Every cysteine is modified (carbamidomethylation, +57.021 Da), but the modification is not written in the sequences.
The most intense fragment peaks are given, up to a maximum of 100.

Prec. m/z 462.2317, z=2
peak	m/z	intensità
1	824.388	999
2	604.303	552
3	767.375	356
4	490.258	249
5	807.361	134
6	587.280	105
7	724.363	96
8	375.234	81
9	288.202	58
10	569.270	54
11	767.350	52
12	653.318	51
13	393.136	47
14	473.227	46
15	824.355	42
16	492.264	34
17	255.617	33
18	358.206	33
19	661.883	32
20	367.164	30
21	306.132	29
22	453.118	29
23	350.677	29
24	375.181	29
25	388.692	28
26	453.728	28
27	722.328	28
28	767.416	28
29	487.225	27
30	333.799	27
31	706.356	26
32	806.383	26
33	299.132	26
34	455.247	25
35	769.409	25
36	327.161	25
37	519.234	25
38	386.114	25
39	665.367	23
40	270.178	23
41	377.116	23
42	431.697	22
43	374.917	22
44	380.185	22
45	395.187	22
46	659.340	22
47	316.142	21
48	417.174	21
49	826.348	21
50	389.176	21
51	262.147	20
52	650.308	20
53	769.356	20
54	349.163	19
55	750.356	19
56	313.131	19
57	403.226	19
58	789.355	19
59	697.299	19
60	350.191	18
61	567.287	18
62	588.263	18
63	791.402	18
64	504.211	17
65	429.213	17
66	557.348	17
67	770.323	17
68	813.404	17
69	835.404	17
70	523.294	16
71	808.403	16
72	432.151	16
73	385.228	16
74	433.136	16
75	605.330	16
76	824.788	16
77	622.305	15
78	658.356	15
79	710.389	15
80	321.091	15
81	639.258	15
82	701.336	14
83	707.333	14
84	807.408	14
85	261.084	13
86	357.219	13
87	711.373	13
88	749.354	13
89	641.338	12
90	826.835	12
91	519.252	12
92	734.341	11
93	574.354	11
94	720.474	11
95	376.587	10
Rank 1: VGYNDLSR (99%)
Modifications: none
Elemental formula: C39H62N12O14
Monoisotopic mass: 922.4508 Da
Explained intensity: 60%
Bond coverage: 7 of 7
Measured neutral mass: 922.449 Da
Residues whose order the peaks leave open: none
Fragment annotation: 262.147 (y2), 357.219 (y3-18), 358.206 (y3-17), 375.181 (y6-18^2+), 375.234 (y3), 417.174 (b4-17), 453.728 (p-17^2+), 473.227 (y4-17), 490.258 (y4), 587.280 (y5-17), 604.303 (y5), 749.354 (b7), 750.356 (y6-17), 767.375 (y6), 806.383 (y7-18), 807.361 (y7-17), 824.388 (y7)

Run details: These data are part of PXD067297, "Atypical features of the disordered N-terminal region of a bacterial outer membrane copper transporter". Sample from Caulobacter vibrioides NA1000. Sample details: strain: NA1000; medium: PYE. Protein digestion was performed with trypsin. Instrument: timsTOF Pro.